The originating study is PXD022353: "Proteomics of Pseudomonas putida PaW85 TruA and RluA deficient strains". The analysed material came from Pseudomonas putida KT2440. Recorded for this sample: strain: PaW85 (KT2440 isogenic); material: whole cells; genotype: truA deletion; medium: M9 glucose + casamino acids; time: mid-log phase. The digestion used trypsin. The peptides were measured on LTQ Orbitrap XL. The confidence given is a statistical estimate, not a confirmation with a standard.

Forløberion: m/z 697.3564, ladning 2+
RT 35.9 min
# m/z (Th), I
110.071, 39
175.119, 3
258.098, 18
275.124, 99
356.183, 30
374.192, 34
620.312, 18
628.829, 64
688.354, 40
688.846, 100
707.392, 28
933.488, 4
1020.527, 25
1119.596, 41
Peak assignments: y1 at 175.119; y6 at 707.392; y8 at 933.488; y9 at 1020.527; y10 at 1119.596; y11++ at 628.829; b2 at 275.124; b3 at 374.192; y11-NH3++ at 620.312; b3-H2O at 356.183; precursor-H2O++ at 688.354; precursor-NH3++ at 688.846; imm H at 110.071
Sequence: HHVSPEGVYRGR (99%)
Modified residues: none; Matched intensity: 97%; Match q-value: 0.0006; Protein: Large ribosomal subunit protein bL32 (rpmF, Q88LL9); Position in protein: 40-51; Order taken from the database: P5-E6, G7-G11